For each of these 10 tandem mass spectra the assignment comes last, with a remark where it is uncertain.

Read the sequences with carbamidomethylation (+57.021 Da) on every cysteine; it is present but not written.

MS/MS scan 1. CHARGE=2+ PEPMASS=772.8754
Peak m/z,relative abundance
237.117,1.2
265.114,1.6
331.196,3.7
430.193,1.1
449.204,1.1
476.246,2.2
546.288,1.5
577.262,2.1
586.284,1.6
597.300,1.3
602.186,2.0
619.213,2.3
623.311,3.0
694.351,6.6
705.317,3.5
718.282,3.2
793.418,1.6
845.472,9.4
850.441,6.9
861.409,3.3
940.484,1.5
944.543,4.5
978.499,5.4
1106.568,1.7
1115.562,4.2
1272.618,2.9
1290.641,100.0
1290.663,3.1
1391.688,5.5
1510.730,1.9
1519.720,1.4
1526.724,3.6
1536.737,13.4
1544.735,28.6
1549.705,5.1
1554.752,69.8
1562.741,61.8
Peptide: LDNSPNMNISQPSK
How sure: 60%
Assignments:
1544.735	precursor
1115.562	y10
331.196	y3
546.288	y5
430.193	b4

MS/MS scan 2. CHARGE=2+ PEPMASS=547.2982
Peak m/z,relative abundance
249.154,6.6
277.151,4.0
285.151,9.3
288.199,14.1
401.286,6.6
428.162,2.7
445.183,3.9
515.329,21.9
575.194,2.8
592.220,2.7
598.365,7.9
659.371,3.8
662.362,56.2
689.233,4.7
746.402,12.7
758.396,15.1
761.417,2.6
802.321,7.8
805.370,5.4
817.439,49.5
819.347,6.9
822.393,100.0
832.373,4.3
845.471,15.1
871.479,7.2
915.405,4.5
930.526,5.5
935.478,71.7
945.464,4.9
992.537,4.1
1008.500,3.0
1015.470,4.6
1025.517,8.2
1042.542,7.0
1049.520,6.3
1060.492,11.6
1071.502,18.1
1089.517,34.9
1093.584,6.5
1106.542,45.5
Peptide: YIASLVNADK
How sure: 90%
Theoretical neutral mass: 1092.5815 Da | Precursor error: +0.3 ppm | From protein: Vacuolar protein sorting-associated protein 33B (Vps33b, P59016) | Organism: Mus musculus | Order taken from the database: L5-N7, A8-K10
Assignments:
817.439	y8
746.402	y7
1093.584	precursor
930.526	y9
277.151	b2
659.371	y6
761.417	b7

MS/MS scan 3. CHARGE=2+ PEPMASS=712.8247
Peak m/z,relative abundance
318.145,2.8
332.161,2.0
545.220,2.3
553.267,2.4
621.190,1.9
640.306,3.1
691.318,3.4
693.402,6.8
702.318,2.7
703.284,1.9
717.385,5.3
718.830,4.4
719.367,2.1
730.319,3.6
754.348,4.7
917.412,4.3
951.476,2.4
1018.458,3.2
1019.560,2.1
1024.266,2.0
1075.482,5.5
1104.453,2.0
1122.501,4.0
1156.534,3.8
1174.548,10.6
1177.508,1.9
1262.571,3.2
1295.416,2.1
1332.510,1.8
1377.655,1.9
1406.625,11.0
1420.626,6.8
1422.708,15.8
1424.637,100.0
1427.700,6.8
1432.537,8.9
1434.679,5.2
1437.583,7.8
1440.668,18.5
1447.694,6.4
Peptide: YSVGTYNSSGAYR
How sure: 90%
Theoretical neutral mass: 1423.6368 Da | Precursor error: -1.4 ppm | From protein: Unconventional myosin-X (Myo10, F8VQB6) | Organism: Mus musculus | Order taken from the database: Y1-S2, S8-R13
Assignments:
1424.637	precursor
1174.548	y11
1075.482	y10
754.348	y7
917.412	y8
1156.534	y11-H2O
1018.458	y9
640.306	y6
332.161	b3-H2O

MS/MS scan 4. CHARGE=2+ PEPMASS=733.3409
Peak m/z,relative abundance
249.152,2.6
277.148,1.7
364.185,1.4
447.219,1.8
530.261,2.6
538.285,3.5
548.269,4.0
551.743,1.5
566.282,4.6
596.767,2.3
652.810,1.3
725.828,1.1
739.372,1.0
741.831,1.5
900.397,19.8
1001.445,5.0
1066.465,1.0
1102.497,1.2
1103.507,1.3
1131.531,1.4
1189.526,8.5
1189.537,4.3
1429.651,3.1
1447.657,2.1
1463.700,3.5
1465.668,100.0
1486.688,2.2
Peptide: YLSTTPETTHCR
How sure: 90%
Theoretical neutral mass: 1464.6667 Da | Precursor error: +0.4 ppm | From protein: Zinc finger and BTB domain-containing protein 20 (Zbtb20, Q8K0L9) | Organism: Mus musculus | Order taken from the database: Y1-L2, P6-H10, C11-R12
Assignments:
1465.668	precursor
900.397	y7
1189.526	y10
1001.445	y8
566.282	b5
548.269	b5-H2O
538.285	a5
447.219	b4-H2O
1131.531	b10
364.185	b3
1103.507	y9 M+1
1102.497	y9

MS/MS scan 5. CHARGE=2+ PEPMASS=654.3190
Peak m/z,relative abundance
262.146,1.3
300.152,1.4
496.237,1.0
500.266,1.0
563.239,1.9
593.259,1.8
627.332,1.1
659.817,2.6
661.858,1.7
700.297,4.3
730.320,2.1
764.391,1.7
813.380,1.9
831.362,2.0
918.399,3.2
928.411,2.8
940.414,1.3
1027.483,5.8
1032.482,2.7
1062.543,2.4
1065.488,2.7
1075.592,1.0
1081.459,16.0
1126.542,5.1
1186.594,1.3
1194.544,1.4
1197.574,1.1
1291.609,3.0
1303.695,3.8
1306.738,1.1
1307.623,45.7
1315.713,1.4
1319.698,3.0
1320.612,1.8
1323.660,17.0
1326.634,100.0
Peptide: LIYSTHMADEK
How sure: 90%
Theoretical neutral mass: 1306.6227 Da | Precursor error: +0.5 ppm | From protein: Cytoskeleton-associated protein 5 (Ckap5, A2AGT5) | Organism: Mus musculus | Order taken from the database: M7-D9, E10-K11
Assignments:
1307.623	precursor
1081.459	y9
918.399	y8
1032.482	b9
730.320	y6
831.362	y7
593.259	y5
1194.544	y10

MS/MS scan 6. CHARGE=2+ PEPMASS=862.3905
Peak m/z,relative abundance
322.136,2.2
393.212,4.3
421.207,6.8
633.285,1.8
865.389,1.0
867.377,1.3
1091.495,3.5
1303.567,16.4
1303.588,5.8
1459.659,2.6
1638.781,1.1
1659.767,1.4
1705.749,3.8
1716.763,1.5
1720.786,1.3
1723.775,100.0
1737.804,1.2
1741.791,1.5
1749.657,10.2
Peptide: TYGVPDPSNTGQM[Oxidation]GGAR
How sure: 90%
Theoretical neutral mass: 1722.7631 Da | Precursor error: +1.9 ppm | From protein: Nuclear receptor coactivator 3 (Ncoa3, O09000) | Organism: Mus musculus | Order taken from the database: T1-Y2, P5-D6, P7-R17
Assignments:
1723.775	precursor
1303.567	y13
421.207	b4
393.212	a4
1091.495	y11
1459.659	y15
322.136	b3
633.285	b6

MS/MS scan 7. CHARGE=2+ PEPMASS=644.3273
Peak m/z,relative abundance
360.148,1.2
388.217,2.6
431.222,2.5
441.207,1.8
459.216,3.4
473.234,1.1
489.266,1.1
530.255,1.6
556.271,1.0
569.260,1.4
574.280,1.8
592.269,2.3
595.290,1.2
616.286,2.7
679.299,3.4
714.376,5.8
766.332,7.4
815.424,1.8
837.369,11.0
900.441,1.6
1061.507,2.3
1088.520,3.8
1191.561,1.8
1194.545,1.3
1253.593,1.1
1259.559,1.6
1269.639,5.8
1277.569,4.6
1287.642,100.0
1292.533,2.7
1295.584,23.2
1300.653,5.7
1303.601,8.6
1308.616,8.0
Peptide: AKGSETPGATPGSK
How sure: 90%
Theoretical neutral mass: 1286.6466 Da | Precursor error: -5.1 ppm | From protein: Splicing factor 3B subunit 1 (Sf3b1, Q99NB9) | Organism: Mus musculus | Order taken from the database: A1-K2, G3-E5, P7-A9, P11-K14
Assignments:
714.376	y8
1088.520	y12
388.217	y4
574.280	b6
815.424	y9
900.441	b10
489.266	y5
473.234	b5
556.271	b6-H2O

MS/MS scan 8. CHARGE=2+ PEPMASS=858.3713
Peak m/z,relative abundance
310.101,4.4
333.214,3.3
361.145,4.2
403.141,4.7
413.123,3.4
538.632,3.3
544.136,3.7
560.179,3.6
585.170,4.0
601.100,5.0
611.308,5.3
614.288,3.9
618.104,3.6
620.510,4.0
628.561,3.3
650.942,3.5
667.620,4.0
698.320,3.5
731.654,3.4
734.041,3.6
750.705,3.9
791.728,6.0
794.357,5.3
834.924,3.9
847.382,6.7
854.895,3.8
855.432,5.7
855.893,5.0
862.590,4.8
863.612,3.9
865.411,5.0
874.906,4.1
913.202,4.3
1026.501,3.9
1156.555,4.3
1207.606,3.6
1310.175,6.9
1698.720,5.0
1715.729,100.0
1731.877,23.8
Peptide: GEDEEAEM[Oxidation]VVDYVSK
How sure: 60%
Assignments:
1715.729	precursor
611.308	y5
1156.555	y10
560.179	b5
413.123	b4-H2O
333.214	y3

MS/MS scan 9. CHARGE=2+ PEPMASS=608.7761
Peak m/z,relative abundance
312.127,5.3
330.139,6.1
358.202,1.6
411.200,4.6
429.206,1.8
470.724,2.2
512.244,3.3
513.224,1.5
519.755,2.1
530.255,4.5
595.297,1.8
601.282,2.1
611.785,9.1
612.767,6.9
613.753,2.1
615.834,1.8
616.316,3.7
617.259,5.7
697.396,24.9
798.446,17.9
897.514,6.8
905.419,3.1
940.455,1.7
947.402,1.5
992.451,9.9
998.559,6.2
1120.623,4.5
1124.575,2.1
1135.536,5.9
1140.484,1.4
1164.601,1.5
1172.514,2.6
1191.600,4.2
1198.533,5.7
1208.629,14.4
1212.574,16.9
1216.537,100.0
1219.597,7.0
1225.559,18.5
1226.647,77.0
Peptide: SHSGSSPEVDSK
How sure: 60%
Assignments:
1216.537	precursor
992.451	y10
312.127	b3
905.419	y9

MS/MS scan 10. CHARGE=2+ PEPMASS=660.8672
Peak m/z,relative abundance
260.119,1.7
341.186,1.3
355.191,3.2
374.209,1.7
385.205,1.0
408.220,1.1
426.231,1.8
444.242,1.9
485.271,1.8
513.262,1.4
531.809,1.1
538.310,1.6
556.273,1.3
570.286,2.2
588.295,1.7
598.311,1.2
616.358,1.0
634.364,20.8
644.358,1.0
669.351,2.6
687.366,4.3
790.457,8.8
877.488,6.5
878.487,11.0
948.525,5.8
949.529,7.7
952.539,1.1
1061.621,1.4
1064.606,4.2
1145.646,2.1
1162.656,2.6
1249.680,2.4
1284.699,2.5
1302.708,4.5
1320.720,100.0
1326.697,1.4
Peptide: ASTLASGVPSRFK
How sure: 99%
Theoretical neutral mass: 1319.7197 Da | Precursor error: +0.1 ppm | Order taken from the database: P9-K13
Assignments:
1320.720	precursor
634.364	y5
790.457	y7
877.488	y8
948.525	y9
687.366	b8
355.191	b4-H2O
1162.656	y11
669.351	b8-H2O
1249.680	y12
570.286	b7-H2O
1145.646	y11-NH3
444.242	b5
426.231	b5-H2O
260.119	b3
588.295	b7
513.262	b6-H2O
1061.621	y10
616.358	y5-H2O

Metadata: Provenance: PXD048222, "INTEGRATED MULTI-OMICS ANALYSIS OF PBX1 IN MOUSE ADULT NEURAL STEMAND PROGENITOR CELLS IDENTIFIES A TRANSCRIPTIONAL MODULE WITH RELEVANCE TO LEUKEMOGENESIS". Sample source (organism): Mus musculus. Protease used: trypsin. Instrument of acquisition: timsTOF Pro 2. Charge deconvolution was applied to those fragments whose charge was readable.